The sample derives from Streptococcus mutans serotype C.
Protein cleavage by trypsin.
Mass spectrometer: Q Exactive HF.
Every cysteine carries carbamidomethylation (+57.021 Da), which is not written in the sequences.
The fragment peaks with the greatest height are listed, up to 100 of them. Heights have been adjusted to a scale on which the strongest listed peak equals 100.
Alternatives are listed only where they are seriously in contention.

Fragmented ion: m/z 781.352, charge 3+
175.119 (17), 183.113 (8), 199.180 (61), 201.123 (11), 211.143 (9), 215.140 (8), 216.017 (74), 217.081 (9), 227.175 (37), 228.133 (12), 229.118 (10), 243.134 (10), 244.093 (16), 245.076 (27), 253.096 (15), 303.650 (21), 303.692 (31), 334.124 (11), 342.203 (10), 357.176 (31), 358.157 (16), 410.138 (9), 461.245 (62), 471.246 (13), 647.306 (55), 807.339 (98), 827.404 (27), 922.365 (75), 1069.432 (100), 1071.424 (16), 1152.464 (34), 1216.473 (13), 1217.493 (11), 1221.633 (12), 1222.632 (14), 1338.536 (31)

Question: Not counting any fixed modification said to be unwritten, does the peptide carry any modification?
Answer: Yes, this peptide has oxidation on M10.

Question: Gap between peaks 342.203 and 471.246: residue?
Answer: That is a gap of 129.043, so it matches glutamate (E) (residue mass 129.043).

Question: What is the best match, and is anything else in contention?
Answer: LLDELNEIWM[Oxidation]FDCGEGTQR - high

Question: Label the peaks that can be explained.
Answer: 175.119: y1, 461.245: y4, 647.306: y6, 807.339: y7, 922.365: y8, 1069.432: y9, 1216.473: y10, 227.175: b2, 342.203: b3, 471.246: b4, 827.404: b7, 1152.464: y10-CH4SO, 199.180: a2, 201.123: int LD-CO, 215.140: int EL-CO, 217.081: int DE-CO, 228.133: int LN, 229.118: int LD, 243.134: int EL, 244.093: int NE, 245.076: int DE, 357.176: int ELN, 358.157: int LDE, 410.138: int M[Oxidation]FD

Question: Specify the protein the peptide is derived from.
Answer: Ribonuclease Z (rnz, Q8DT90), residues 26 to 44.

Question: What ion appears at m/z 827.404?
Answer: The ion observed at m/z 827.404 is b7. It represents the first 7 residues (LLDELNE), charge 1+.